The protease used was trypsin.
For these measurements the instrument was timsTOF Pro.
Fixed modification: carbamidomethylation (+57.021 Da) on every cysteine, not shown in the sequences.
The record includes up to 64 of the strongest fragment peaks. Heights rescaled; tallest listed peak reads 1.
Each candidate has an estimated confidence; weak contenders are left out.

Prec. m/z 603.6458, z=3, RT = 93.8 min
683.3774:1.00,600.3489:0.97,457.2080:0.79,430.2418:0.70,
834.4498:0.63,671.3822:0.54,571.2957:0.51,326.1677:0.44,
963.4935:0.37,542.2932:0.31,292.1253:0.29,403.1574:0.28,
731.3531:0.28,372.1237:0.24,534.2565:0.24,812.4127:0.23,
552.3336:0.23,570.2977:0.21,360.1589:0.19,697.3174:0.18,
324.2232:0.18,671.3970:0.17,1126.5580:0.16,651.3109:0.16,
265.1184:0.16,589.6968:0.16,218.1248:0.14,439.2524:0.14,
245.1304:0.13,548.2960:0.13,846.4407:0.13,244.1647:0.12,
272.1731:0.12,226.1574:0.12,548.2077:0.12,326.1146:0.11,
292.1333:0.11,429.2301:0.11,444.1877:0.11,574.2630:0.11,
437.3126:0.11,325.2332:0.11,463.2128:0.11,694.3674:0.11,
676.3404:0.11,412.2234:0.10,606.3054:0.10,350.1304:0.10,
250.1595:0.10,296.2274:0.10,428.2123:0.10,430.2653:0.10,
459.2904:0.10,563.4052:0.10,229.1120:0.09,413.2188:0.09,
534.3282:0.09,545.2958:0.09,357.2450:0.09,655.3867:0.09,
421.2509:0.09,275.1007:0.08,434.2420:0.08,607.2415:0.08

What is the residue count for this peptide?
Residues: 15.

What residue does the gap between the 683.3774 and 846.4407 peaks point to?
Spacing 163.0633 -> tyrosine (Y), residue mass 163.0633.

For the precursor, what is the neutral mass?
In daltons, 1807.916, from (m/z − 1.00728) × 3.

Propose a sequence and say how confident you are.
* LMDPLIYEYAGIWPK, 0.95

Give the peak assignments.
b6 683.3774
y5 600.3489
b4 457.2080
y3 430.2418
y7 834.4498
y6 671.3822
int(DPL) 326.1677
y8 963.4935
b5 570.2977
b3 360.1589
y9 1126.5580
int(DPLI) 439.2524
b2 245.1304
b7 846.4407
y2 244.1647
y4++ 272.1731
y3-NH3 413.2188
a6 655.3867

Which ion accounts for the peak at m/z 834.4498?
Ion y7 is the peak at m/z 834.4498: the last 7 residues (YAGIWPK), charge 1+.

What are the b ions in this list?
b2, b3, b4, b5, b6 and b7.